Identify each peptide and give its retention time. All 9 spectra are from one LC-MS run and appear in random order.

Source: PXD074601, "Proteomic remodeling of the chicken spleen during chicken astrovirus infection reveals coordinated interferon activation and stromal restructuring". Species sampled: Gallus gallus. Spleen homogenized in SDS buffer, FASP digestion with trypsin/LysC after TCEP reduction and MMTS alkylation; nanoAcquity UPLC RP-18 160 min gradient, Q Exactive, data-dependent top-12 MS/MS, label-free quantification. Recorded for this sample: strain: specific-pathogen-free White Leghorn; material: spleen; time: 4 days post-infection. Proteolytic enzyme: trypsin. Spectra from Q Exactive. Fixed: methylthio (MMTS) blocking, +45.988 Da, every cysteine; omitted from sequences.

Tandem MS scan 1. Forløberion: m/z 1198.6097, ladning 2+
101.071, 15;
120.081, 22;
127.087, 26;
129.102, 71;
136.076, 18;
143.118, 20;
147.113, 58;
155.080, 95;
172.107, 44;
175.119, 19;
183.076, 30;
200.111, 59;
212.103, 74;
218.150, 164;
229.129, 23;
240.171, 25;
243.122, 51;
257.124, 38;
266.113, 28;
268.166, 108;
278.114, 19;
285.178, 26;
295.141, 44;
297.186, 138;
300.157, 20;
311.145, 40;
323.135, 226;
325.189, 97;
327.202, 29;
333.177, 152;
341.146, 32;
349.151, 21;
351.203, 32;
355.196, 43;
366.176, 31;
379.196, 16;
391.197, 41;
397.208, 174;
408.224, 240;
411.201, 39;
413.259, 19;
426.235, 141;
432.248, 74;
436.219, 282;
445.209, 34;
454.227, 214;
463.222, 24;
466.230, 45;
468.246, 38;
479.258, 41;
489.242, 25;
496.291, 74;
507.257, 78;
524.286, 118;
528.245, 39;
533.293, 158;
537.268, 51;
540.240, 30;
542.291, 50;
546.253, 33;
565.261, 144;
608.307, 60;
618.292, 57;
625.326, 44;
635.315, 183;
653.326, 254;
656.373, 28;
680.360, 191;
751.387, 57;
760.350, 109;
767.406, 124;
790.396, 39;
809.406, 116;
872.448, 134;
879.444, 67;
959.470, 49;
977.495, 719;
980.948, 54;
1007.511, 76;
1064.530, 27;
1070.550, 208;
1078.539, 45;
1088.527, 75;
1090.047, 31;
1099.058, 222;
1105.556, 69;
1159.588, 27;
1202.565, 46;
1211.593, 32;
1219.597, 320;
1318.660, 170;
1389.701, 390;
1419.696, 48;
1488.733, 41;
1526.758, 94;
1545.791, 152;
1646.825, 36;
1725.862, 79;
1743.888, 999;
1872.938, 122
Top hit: AQGPGLEPTGVAVNQPAEFTVDAK
ID confidence: near certain, 99%
Identified fragments: y1 at 147.113; y2 at 218.150; y3 at 333.177; y4 at 432.248; y5 at 533.293; y6 at 680.360; y7 at 809.406; y9 at 977.495; y10 at 1105.556; y11 at 1219.597; y12 at 1318.660; y13 at 1389.701; y15 at 1545.791; y16 at 1646.825; y17 at 1743.888; y17++ at 872.448; y18 at 1872.938; y21++ at 1070.550; y22++ at 1099.058; b3 at 257.124; b5 at 411.201; b6 at 524.286; b7 at 653.326; b11 at 1007.511; y1-H2O at 129.102; y10-NH3 at 1088.527; y11-NH3 at 1202.565; y17-H2O at 1725.862; y22-H2O++ at 1090.047; b2-NH3 at 183.076; b6-NH3 at 507.257; b7-H2O at 635.315; a2 at 172.107; a3 at 229.129; a6 at 496.291; internal-GP-CO at 127.087; internal-GP at 155.080; internal-GPG at 212.103; internal-PGL at 268.166; internal-GLE at 300.157; internal-GPGL at 325.189; internal-GVAV at 327.202; internal-PTGV at 355.196; internal-PGLE at 397.208; internal-PTGVA at 426.235; internal-PAEF at 445.209; internal-FTVD at 463.222; internal-PAEFT at 546.253; imm. Q at 101.071; imm. F at 120.081
Elution time: 99.2 minutes

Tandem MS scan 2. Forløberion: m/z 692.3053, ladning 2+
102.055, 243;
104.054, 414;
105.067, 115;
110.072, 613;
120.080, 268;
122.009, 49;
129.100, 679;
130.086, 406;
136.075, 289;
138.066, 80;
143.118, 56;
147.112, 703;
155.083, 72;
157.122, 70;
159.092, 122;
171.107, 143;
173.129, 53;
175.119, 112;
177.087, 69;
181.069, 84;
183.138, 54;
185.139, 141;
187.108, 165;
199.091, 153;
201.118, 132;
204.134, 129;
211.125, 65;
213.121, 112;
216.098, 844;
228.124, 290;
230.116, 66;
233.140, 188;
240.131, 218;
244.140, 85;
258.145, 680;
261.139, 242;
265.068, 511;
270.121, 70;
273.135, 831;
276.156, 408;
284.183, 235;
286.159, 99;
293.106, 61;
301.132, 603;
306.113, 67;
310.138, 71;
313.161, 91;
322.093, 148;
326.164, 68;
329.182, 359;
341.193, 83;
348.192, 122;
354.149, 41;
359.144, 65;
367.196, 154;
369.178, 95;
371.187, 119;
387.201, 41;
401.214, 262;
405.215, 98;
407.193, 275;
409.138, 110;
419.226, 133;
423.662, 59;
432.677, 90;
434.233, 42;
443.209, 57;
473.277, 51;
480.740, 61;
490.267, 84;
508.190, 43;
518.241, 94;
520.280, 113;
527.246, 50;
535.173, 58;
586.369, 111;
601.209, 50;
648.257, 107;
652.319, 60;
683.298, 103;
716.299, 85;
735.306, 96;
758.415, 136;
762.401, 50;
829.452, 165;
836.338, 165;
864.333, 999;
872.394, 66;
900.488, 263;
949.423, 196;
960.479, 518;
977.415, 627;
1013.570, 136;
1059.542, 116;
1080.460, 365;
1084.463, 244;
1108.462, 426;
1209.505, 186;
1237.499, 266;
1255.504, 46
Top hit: CRDNISELMEK
ID confidence: near certain, 99%
Identified fragments: y1 at 147.112; y2 at 276.156; y3 at 407.193; y4 at 520.280; b4 at 535.173; b5 at 648.257; b7 at 864.333; b8 at 977.415; b9 at 1108.462; b10 at 1237.499; y1-NH3 at 130.086; y2-H2O at 258.145; b6-H2O++ at 359.144; b7-H2O++ at 423.662; a1 at 122.009; a7 at 836.338; a8 at 949.423; a9 at 1080.460; a10 at 1209.505; p-H2O++ at 683.298; imm. E at 102.055; imm. M at 104.054
Elution time: 69.8 minutes

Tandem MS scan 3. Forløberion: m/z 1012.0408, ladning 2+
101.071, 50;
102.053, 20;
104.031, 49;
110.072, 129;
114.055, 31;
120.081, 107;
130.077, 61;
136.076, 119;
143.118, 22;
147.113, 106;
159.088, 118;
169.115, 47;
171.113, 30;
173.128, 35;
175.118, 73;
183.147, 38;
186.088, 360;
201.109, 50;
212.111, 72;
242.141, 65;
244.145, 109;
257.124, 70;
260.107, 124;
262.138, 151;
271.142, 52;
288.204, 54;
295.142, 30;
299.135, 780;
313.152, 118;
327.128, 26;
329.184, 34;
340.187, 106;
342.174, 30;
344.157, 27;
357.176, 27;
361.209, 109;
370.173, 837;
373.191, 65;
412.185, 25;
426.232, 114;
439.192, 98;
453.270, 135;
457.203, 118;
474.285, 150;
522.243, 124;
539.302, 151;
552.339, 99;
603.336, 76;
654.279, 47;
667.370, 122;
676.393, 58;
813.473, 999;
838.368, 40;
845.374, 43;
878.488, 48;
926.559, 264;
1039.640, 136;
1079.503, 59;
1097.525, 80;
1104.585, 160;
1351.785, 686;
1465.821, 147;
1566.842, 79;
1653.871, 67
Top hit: [+42.0106]-AANASTNPSQLLPLELVDK
ID confidence: near certain, 99%
Identified fragments: y1 at 147.113; y2 at 262.138; y3 at 361.209; y5 at 603.336; y7 at 813.473; y8 at 926.559; y9 at 1039.640; y12 at 1351.785; y12++ at 676.393; y13 at 1465.821; b1 at 114.055; b3 at 299.135; b4 at 370.173; b5 at 457.203; b11 at 1097.525; b5-H2O at 439.192; b7-H2O at 654.279; b9-H2O at 838.368; b11-H2O at 1079.503; a3 at 271.142; internal-AN at 186.088; internal-ANA at 257.124; internal-TNP-H2O at 295.142; internal-TNP at 313.152; internal-SQL at 329.184; internal-PLE at 340.187; internal-ANAS at 344.157; internal-PSQL at 426.232; internal-LPLE at 453.270; internal-PLELV at 552.339; internal-PLELVD at 667.370; imm. Q at 101.071
Elution time: 147.5 minutes

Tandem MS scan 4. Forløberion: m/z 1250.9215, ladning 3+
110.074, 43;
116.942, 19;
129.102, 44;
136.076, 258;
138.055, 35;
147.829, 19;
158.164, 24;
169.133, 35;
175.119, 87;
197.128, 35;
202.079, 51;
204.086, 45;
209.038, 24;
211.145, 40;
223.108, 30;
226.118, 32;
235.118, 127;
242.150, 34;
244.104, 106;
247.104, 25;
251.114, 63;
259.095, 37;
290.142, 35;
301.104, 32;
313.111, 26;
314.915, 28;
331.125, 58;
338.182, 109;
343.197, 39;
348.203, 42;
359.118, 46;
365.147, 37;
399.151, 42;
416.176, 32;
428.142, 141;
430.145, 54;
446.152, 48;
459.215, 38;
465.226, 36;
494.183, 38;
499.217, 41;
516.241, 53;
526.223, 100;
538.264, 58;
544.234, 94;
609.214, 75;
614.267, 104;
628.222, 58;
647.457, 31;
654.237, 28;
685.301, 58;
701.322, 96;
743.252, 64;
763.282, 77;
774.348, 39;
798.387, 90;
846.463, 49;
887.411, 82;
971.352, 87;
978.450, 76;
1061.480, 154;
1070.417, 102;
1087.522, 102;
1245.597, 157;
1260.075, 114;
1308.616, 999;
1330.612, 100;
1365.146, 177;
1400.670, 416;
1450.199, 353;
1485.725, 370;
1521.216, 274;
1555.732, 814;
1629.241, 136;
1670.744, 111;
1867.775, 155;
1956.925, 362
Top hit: YSNEDTAAVALPHLWQHFDPQGWSLWYAEYR
ID confidence: near certain, 99%
Identified fragments: y1 at 175.119; y2 at 338.182; y4 at 538.264; y5 at 701.322; y6 at 887.411; y8 at 1087.522; y10 at 1330.612; y12 at 1555.732; y13 at 1670.744; y19++ at 1260.075; y20++ at 1308.616; y21++ at 1365.146; y22++ at 1400.670; y23++ at 1450.199; y24++ at 1485.725; y25++ at 1521.216; b3 at 365.147; b4 at 494.183; b5 at 609.214; b7-H2O at 763.282; a2 at 223.108; internal-LP at 211.145; internal-PQ at 226.118; internal-PH at 235.118; internal-AAV at 242.150; internal-SNE-H2O at 313.111; internal-SNE at 331.125; internal-TAAV at 343.197; internal-LPH at 348.203; internal-NED at 359.118; internal-SNED at 446.152; imm. H at 110.074; imm. Y at 136.076
Elution time: 166.6 minutes

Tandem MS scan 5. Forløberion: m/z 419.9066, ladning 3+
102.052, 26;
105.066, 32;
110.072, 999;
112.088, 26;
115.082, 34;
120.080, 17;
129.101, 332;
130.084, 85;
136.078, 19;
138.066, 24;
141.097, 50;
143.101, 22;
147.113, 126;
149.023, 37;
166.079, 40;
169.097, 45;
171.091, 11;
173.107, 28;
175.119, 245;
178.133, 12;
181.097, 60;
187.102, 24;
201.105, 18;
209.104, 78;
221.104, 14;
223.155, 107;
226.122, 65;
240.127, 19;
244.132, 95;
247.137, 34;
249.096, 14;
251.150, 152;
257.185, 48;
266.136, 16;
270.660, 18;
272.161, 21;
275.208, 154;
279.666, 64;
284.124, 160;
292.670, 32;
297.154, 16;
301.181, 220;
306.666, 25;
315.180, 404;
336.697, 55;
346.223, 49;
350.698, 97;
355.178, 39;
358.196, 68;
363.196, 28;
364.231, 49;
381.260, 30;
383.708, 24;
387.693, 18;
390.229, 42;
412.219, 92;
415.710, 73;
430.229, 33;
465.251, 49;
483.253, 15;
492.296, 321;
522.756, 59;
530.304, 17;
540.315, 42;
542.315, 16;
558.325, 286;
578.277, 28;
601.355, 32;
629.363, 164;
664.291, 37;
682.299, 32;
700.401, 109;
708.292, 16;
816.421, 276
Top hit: HLLQHAPADKK
ID confidence: near certain, 99%
Identified fragments: y1 at 147.113; y2 at 275.208; y3 at 390.229; y5 at 558.325; y5++ at 279.666; y7++ at 383.708; b2 at 251.150; b3 at 364.231; b4 at 492.296; b5 at 629.363; b5++ at 315.180; b6 at 700.401; b6++ at 350.698; y1-H2O at 129.101; y1-NH3 at 130.084; y5-H2O at 540.315; y5-H2O++ at 270.660; b3-H2O at 346.223; b5-NH3++ at 306.666; b9-H2O++ at 483.253; a2 at 223.155; a5 at 601.355; internal-AP at 169.097; internal-HA at 209.104; internal-DK at 244.132; internal-PAD at 284.124; internal-PADK at 412.219; imm. H at 110.072
Elution time: 18.2 minutes

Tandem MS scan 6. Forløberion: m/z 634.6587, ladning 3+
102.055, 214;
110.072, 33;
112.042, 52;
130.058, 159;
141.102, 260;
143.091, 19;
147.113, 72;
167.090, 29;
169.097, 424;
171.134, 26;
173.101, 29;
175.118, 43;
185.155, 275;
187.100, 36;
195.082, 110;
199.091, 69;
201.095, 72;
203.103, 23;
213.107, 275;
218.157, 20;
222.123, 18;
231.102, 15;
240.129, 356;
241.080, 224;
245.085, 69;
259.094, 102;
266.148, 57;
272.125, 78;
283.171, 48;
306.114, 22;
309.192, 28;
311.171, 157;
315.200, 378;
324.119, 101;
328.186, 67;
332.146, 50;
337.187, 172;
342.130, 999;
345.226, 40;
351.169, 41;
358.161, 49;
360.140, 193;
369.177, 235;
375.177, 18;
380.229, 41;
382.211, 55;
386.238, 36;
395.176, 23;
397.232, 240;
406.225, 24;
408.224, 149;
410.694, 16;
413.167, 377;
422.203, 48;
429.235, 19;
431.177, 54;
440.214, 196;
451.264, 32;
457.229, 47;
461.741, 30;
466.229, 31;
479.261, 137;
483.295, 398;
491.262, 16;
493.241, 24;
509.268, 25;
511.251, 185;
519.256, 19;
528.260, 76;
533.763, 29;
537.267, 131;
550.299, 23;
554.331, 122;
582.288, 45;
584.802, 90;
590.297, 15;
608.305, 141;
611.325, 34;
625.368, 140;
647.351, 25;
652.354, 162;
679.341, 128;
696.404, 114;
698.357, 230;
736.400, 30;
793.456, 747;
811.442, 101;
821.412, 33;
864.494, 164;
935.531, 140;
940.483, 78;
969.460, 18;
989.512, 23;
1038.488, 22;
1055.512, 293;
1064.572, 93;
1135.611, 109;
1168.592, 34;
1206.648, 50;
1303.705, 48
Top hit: [+42.0106]-SETAPAPAAEAAPAAAPAPAK
ID confidence: near certain, 99%
Identified fragments: y1 at 147.113; y3 at 315.200; y4 at 386.238; y5 at 483.295; y6 at 554.331; y7 at 625.368; y8 at 696.404; y9 at 793.456; y9++ at 397.232; y10 at 864.494; y11 at 935.531; y12 at 1064.572; y13 at 1135.611; y14 at 1206.648; y15 at 1303.705; y15++ at 652.354; y17++ at 736.400; b2 at 259.094; b3 at 360.140; b4 at 431.177; b2-H2O at 241.080; b3-H2O at 342.130; b4-H2O at 413.167; a1 at 102.055; a3 at 332.146; internal-AP-CO at 141.102; internal-AP at 169.097; internal-PAP at 266.148; internal-AAE at 272.125; internal-APAA at 311.171; internal-APAP at 337.187; internal-PAAE at 369.177; internal-PAPAA at 408.224; internal-PAAEA at 440.214; internal-PAAAPA at 479.261; internal-PAAEAA at 511.251; internal-PAPAAE at 537.267
Elution time: 58.7 minutes

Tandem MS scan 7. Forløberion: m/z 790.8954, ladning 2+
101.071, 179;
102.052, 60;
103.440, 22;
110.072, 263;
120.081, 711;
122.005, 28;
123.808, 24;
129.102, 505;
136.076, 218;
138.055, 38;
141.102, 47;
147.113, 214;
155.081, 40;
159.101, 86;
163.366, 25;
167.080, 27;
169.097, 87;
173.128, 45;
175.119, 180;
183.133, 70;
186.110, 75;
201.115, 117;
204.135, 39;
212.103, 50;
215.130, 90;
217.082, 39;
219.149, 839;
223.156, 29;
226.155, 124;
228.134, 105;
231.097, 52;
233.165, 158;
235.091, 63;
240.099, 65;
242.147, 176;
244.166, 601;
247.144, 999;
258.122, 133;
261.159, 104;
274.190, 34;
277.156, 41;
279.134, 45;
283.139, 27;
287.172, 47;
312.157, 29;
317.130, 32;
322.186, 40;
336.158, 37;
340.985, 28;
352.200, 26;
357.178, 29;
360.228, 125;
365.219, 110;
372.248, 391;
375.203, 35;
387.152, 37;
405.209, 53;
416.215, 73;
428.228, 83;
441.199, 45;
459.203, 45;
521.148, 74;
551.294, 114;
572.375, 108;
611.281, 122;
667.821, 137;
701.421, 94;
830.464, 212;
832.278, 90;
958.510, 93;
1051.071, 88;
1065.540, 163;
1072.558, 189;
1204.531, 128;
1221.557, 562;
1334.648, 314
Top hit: VFICNQEESIKPK
ID confidence: near certain, 99%
Identified fragments: y1 at 147.113; y2 at 244.166; y5 at 572.375; y6 at 701.421; y7 at 830.464; y8 at 958.510; y9 at 1072.558; y10 at 1221.557; y10++ at 611.281; y11 at 1334.648; y11++ at 667.821; b2 at 247.144; b3 at 360.228; y1-H2O at 129.102; y2-H2O at 226.155; y10-NH3 at 1204.531; a2 at 219.149; internal-ES at 217.082; internal-FI-CO at 233.165; internal-FI at 261.159; internal-QEE at 387.152; internal-CNQE at 521.148; imm. Q at 101.071; imm. F at 120.081
Elution time: 77.0 minutes

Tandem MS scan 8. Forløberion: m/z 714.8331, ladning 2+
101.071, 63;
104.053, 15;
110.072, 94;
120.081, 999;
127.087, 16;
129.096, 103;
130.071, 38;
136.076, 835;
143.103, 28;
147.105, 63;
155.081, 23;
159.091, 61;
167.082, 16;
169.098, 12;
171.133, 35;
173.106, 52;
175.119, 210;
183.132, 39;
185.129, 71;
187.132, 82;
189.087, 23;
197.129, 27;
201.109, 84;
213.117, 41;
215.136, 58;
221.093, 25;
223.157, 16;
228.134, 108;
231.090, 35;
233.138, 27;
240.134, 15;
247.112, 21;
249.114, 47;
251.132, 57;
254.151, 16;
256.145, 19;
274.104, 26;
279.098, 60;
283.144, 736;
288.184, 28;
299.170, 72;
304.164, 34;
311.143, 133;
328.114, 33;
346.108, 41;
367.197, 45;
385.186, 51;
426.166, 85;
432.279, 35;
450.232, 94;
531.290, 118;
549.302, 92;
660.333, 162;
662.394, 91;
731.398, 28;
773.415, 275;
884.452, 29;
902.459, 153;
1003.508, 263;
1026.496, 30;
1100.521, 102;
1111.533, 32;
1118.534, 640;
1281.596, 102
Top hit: FYDTELENLER
ID confidence: near certain, 99%
Identified fragments: y1 at 175.119; y2 at 304.164; y4 at 531.290; y5 at 660.333; y6 at 773.415; y7 at 902.459; y8 at 1003.508; y9 at 1118.534; y10 at 1281.596; b2 at 311.143; b3 at 426.166; y7-H2O at 884.452; y9-H2O at 1100.521; a2 at 283.144; internal-NL at 228.134; internal-YD at 279.098; imm. F at 120.081; imm. Y at 136.076
Elution time: 94.7 minutes

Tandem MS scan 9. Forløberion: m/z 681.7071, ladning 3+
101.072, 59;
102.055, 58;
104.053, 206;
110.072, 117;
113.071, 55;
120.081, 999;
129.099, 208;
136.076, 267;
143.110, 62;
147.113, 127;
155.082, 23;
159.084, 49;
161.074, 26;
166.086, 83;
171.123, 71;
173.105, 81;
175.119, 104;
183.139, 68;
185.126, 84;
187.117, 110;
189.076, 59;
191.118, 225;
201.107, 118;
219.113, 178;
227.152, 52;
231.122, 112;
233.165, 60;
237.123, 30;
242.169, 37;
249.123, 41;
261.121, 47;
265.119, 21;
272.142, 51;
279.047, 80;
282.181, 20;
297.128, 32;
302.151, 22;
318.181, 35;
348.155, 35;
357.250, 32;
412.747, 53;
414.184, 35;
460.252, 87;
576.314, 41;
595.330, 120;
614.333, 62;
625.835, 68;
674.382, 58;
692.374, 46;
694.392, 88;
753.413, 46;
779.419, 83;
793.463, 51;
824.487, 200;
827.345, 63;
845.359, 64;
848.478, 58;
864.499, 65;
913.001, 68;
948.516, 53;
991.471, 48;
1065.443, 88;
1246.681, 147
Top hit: FAEALKHPDGLAVVGIFMK
ID confidence: near certain, 99%
Identified fragments: y1 at 147.113; y5 at 595.330; y6 at 694.392; y7 at 793.463; y8 at 864.499; y12 at 1246.681; y13++ at 692.374; y16++ at 848.478; y17++ at 913.001; y18++ at 948.516; b2 at 219.113; b3 at 348.155; b12++ at 625.835; b15++ at 753.413; b7-H2O at 779.419; a2 at 191.118; internal-GIF at 318.181; imm. E at 102.055; imm. M at 104.053; imm. H at 110.072; imm. F at 120.081
Elution time: 130.5 minutes